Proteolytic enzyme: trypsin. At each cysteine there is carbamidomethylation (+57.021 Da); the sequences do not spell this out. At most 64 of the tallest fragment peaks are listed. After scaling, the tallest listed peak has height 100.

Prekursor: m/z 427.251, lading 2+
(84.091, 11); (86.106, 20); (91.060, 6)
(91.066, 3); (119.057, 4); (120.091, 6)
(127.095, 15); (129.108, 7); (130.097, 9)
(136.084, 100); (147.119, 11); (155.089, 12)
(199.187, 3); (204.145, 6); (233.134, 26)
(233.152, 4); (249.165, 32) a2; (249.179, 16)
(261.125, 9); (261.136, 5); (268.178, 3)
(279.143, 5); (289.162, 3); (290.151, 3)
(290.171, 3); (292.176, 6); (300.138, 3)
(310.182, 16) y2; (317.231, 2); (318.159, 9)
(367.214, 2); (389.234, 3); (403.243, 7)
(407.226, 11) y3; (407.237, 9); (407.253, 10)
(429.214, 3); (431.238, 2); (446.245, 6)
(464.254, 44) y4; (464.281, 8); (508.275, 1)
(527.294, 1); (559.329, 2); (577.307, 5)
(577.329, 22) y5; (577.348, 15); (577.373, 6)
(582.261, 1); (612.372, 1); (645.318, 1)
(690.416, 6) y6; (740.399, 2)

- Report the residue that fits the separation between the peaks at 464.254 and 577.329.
  The match is leucine or isoleucine (L/I): gap 113.075, residue mass 113.084.

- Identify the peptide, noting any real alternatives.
  YLIGPYK 98%

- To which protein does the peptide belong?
  Putative inner membrane protein (BCM300_00189, A0A238GTH9, Helicobacter pylori), residues 244 to 250; number of other genes with the same peptide: 62.

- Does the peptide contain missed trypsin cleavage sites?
  Missed sites: 0.